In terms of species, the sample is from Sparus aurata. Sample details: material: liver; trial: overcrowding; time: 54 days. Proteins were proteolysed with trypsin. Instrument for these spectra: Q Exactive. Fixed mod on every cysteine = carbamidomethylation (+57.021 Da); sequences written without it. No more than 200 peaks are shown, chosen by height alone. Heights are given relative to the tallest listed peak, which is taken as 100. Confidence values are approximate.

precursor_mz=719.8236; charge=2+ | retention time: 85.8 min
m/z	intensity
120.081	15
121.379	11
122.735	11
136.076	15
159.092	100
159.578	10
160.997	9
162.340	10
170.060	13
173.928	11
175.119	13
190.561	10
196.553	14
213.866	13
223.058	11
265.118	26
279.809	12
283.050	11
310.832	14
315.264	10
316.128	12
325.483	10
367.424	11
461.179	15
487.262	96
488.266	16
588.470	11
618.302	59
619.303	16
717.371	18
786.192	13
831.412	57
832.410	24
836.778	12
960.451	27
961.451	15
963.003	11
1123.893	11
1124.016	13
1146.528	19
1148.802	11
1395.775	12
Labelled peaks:
* 136.076 = imm(Y)
* 159.092 = imm(W)
* 175.119 = y1+
* 265.118 = a2+
* 316.128 = WE internal
* 461.179 = b3-H2O+
* 487.262 = y5+
* 488.266 = y5+ isotope
* 618.302 = y6+
* 619.303 = y6+ isotope
* 717.371 = y7+
* 831.412 = y8+
* 832.410 = y8+ isotope
* 960.451 = y9+
* 961.451 = y9+ isotope
* 1146.528 = y10+
Rank 1: EYWENVMPASGR
ID confidence: confident, 99%
PTMs: none | Formula: C63H91N17O20S | Cleavages seen: 7 of 11 | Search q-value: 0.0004 | Precursor neutral mass: 1437.633 Da | Stretches of unproven order: E1-Y2, P8-G11